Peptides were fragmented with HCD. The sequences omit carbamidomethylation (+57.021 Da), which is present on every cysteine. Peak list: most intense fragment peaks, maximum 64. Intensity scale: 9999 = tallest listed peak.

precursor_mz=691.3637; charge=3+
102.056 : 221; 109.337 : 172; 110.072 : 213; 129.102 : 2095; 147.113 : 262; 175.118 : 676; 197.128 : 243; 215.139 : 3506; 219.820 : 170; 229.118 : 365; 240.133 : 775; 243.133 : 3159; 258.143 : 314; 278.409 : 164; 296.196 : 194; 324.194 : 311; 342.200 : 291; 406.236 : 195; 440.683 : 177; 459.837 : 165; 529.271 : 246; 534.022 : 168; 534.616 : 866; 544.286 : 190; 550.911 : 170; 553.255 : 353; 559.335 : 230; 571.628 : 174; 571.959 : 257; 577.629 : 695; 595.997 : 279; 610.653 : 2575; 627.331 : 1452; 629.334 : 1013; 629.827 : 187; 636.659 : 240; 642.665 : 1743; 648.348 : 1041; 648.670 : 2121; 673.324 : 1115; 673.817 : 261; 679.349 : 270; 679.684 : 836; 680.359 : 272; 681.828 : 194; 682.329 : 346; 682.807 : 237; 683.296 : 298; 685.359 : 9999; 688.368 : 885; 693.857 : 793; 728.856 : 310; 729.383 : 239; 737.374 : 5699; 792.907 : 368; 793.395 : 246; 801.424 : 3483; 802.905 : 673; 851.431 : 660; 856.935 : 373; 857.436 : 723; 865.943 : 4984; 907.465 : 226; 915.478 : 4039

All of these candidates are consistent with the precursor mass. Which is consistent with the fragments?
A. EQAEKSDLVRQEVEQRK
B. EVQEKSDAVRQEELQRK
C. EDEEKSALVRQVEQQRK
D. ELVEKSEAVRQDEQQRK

D - ELVEKSEAVRQDEQQRK. Totals of matched b and y ions: 2 for A, 2 for B, 3 for C and 12 for D.

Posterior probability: 99%
Marked peaks: 147.11 = y1; 559.34 = y4; 688.37 = y5; 544.29 = y8^2; 629.33 = y10^2; 693.86 = y11^2; 737.37 = y12^2; 801.42 = y13^2; 865.94 = y14^2; 577.63 = y14^3; 915.48 = y15^2; 610.65 = y15^3; 648.35 = y16^3; 243.13 = b2; 342.20 = b3; 129.10 = y1-H2O; 728.86 = y12-NH3^2; 792.91 = y13-NH3^2; 856.94 = y14-H2O^2; 857.44 = y14-NH3^2; 324.19 = b3-H2O; 102.06 = a1; 215.14 = a2; 685.36 = prec-H2O^3; 229.12 = VE internal; 240.13 = EK-H2O internal; 258.14 = EK internal